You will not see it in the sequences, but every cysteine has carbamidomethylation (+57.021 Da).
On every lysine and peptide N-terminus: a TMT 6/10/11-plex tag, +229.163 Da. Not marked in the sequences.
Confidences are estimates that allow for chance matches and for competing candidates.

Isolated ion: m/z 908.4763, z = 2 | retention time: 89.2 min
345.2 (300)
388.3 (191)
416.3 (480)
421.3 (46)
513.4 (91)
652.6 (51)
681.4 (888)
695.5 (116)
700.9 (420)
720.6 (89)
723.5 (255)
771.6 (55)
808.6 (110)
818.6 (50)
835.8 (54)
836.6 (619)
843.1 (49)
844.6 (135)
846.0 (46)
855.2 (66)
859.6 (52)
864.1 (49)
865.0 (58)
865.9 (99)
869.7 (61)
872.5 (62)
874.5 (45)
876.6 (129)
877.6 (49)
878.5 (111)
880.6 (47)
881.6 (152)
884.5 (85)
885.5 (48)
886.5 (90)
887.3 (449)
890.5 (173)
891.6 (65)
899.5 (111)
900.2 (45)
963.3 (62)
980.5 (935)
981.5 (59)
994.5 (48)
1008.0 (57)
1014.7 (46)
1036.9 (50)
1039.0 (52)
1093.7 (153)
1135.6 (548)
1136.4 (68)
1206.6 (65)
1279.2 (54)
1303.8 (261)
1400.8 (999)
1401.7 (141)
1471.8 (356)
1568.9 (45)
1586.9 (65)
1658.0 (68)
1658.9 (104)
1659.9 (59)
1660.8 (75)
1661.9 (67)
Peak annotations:
y6 681.4
y9 +PSD 980.5
y10 +L 1093.7
y11 +L 1206.6
y12 +P 1303.8
y12 2+ 652.6
y13 +P 1400.8
y13 2+ 700.9
y14 +A 1471.8
b1 +D 345.2
b2 +A 416.3
b3 +P 513.4
b5 +PL 723.5
b6 +L 836.6
b9 +PSD 1135.6
b6-H2O 818.6
a2 388.3
a5 695.5
a6 808.6
precursor-H2O 2+ 899.5
y9 isotope 981.5
y13 isotope 1401.7
Candidate: DAPPLLPSDTGQGYR
Certainty: 99%
Modified residues: only the fixed ones
Formula: C77[13C]4H127N20[15N]O26
Theoretical neutral mass: 1814.9366 Da
Mass error: +0.8 ppm
Bonds covered: 7 of 14
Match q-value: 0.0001
Neutral mass: 1814.938 Da

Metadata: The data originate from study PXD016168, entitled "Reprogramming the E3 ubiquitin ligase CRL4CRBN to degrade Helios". The specimen is from Homo sapiens. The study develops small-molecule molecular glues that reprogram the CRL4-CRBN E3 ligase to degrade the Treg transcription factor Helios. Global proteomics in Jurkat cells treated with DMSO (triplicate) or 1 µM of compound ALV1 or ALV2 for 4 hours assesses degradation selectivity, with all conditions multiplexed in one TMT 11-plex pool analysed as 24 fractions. Conditions of this sample: run type: fraction series; strain: Jurkat; material: cells; health: T-cell acute lymphoblastic leukemia cell line; time: 4 hours; tmt channels: vehicle (DMSO) x3, ALV1 1 µM, ALV2 1 µM; fraction: 21. Proteins were digested with trypsin. Mass spectrometer: Orbitrap Fusion Lumos. Fragmentation method: CID. Fragment tolerance: 0.5 m/z.